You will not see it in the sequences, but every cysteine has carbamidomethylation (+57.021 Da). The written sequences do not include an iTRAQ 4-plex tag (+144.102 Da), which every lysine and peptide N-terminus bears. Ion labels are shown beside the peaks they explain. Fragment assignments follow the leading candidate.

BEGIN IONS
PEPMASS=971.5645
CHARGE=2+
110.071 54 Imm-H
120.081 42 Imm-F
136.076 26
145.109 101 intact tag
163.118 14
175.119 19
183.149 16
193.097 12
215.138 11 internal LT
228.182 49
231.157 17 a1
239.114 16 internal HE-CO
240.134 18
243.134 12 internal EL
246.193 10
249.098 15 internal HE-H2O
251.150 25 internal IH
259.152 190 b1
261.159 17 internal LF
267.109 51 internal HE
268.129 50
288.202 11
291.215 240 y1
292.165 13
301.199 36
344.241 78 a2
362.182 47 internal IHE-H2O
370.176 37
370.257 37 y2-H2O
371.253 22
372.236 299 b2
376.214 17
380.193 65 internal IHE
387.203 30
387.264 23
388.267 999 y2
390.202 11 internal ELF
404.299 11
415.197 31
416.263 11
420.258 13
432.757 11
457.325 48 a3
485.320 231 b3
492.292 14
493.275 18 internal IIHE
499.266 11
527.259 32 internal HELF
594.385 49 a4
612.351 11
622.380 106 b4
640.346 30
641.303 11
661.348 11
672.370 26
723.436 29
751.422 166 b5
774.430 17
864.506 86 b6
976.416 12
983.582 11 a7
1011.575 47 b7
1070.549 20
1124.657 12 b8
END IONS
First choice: NIIHELFLTTLDPK, confident, 99%
Formula: C85[13C]6H148N20[15N]2O24 | Matched intensity: 82% | From protein: Acyl-coenzyme A thioesterase 9, mitochondrial (Acot9, Q9R0X4) | Location: 259-272

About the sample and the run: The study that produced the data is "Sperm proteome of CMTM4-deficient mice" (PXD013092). Sample origin: Mus musculus. Recorded for this sample: material: sperm; itraq mix: Cmtm4 knockout and wild type. The sample was digested using trypsin. The spectra were recorded on Q Exactive.